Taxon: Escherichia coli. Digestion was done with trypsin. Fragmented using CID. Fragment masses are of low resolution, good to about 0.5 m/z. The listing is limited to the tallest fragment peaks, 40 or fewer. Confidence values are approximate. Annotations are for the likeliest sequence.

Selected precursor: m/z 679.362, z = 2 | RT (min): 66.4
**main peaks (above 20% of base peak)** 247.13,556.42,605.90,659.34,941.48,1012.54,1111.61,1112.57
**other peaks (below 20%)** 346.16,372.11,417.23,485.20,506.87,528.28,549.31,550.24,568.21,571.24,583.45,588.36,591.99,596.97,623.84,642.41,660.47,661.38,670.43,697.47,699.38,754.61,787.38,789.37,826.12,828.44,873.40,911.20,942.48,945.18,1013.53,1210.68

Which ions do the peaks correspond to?
247.13 = y2+ +VE | 346.16 = y3+ +V | 417.23 = y4+ +A | 659.34 = y6+ +EL | 787.38 = y7+ +Q | 571.24 = b5+ | 699.38 = b6+ +Q | 828.44 = b7+ +E | 941.48 = b8+ +L | 1012.54 = b9+ +A | 506.87 = b9++ | 1111.61 = b10+ +V | 556.42 = b10++ | 1210.68 = b11+ +V | 605.90 = b11++ | 670.43 = parent-H2O++ | 660.47 = y6+ isotope | 942.48 = b8+ isotope | 1013.53 = b9+ isotope | 1112.57 = b10+ isotope

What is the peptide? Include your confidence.
- VKDDLQELAVVE 0.99